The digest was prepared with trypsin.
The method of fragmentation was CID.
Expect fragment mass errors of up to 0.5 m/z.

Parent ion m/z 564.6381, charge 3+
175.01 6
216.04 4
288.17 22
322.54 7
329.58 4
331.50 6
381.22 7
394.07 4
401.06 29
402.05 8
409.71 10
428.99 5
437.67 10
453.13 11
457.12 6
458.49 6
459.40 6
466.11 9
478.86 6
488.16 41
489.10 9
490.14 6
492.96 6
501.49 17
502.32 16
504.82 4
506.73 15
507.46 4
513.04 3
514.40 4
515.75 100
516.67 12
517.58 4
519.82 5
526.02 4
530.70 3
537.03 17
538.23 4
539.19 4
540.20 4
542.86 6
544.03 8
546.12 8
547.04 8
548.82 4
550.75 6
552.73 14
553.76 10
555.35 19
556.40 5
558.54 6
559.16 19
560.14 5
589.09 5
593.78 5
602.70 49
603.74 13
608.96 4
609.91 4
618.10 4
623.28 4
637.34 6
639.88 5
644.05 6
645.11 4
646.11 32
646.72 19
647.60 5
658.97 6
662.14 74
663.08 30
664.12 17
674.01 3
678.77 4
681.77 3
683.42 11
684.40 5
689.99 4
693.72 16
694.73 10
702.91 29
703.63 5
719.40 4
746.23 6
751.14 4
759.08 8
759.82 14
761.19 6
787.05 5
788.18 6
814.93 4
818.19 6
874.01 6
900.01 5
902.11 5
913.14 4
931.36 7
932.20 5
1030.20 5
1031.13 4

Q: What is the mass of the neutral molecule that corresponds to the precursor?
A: By the relation M = (m/z − 1.00728) × 3, M is 1690.892 Da.

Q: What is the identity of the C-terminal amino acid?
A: The residue is arginine (R).

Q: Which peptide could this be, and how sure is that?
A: SKIESELSGVCASILR - 99%

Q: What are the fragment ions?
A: y1 at 175.01, y2 at 288.17, y3 at 401.06, y4 at 488.16, y5 at 559.16, y6 at 662.14, y7 at 761.19, y8++ at 409.71, y9++ at 453.13, b2 at 216.04, b8++ at 437.67, b9 at 931.36, b9++ at 466.11, b10++ at 515.75, b12++ at 602.70, b13++ at 646.11, b14++ at 702.91, b15++ at 759.82, b10-H2O++ at 506.73, b14-H2O++ at 693.72, y3 isotope at 402.05, y4 isotope at 489.10, y5 isotope at 560.14, y6 isotope at 663.08

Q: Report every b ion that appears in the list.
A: b2, b8, b9, b10, b12, b13, b14 and b15.

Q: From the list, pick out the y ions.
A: y1, y2, y3, y4, y5, y6, y7, y8 and y9.

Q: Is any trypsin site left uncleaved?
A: 1, namely after K2.